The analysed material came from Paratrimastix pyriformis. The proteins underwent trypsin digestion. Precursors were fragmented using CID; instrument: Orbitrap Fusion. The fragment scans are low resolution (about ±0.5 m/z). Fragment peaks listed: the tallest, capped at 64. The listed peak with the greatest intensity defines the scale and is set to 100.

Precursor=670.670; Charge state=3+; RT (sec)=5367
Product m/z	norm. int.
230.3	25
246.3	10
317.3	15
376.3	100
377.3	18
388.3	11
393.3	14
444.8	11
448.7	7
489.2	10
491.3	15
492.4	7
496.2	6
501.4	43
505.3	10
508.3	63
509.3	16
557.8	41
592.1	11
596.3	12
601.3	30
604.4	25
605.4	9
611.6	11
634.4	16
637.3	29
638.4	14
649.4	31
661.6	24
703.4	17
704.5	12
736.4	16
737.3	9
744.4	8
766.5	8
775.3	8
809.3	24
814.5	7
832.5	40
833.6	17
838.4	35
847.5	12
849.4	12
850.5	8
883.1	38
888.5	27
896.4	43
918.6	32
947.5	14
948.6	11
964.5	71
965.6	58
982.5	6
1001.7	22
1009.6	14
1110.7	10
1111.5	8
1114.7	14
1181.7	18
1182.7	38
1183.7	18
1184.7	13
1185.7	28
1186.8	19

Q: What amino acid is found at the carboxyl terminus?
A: Arginine, symbol R.

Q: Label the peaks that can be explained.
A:
y2 +AR 246.3
y3 +A 317.3
y4 +A 388.3
y5 +T 489.2
y6 +C(cam) 649.4
y7 +C(cam) 809.3
y8 +S 896.4
y8++ 448.7
y9 +L 1009.6
y9++ 505.3
b6 775.3
b7 +L 888.5
b8 +L 1001.7
b8++ 501.4
b9 +L 1114.7
b9++ 557.8
b10++ +S 601.3
b14++ 847.5
b15++ +A 883.1
b16++ +A 918.6
y9-H2O++ 496.2
b14-H2O++ 838.4

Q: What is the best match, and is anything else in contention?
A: {"(tmt)-QGDTSGLLLSC(cam)C(cam)TAAAR": "99%"}

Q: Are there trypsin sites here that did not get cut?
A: None.

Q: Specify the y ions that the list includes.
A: y2, y3, y4, y5, y6, y7, y8 and y9.